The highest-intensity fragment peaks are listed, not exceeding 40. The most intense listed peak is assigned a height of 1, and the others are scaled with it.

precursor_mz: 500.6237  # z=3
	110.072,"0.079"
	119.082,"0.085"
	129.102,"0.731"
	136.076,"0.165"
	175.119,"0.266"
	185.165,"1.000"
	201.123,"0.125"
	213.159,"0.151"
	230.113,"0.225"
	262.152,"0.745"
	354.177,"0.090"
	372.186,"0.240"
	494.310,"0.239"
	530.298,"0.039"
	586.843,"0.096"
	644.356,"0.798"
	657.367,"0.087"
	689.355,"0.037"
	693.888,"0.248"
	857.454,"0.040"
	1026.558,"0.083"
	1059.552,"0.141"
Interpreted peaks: 175.12 = y1 | 185.17 = a2 | 213.16 = b2 | 262.15 = y2 | 530.30 = y9++ | 586.84 = y10++ | 644.36 = y11++ | 693.89 = y12++ | 857.45 = y7-NH3
Proposed peptides:
1) IVDIKGREVLDSR [secure, 99%]
Modified residues: none; Elemental formula: C64H114N20O21; Calculated mass: 1498.8467 Da; Precursor error: +1.7 ppm; Bonds covered: 6 of 12; Neutral mass: 1498.849 Da

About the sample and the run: Organism(s): Pseudomonas putida KT2440. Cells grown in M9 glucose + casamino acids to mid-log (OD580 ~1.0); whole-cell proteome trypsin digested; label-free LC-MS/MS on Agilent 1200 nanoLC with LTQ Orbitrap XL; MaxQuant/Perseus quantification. Experimental condition: strain: PaW85 (KT2440 isogenic); material: whole cells; genotype: truA deletion; medium: M9 glucose + casamino acids; time: mid-log phase. The protein sample was treated with trypsin for digestion. These spectra were measured on LTQ Orbitrap XL.